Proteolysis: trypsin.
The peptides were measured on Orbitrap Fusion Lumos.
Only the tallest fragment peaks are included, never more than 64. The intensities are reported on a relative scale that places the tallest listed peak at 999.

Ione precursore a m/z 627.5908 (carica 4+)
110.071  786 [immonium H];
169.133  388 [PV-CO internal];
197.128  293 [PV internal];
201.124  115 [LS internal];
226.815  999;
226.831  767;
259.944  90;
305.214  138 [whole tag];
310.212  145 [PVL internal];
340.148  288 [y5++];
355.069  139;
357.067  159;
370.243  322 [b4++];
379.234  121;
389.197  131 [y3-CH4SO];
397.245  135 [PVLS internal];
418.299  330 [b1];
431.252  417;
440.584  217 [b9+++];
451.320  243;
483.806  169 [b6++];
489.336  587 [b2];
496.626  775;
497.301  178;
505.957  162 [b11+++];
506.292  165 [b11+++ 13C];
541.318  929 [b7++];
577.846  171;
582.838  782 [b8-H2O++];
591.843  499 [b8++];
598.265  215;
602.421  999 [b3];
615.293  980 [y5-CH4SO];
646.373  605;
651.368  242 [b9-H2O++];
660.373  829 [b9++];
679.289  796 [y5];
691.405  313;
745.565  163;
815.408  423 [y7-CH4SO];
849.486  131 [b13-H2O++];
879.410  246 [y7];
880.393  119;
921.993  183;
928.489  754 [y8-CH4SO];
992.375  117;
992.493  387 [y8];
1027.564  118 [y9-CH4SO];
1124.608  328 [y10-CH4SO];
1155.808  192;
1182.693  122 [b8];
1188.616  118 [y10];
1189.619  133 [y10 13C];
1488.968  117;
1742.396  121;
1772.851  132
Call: [TMTpro]-IAIHLNDTHPVLSIPEMM[Oxidation]R
P(correct): 0.50
Alternative assignments: [TMTpro]-IAIHLNDTHPVLSIPEM[Oxidation]MR, 0.50
Same sequence; the site is what is uncertain.
Precursor neutral mass: 2506.334 Da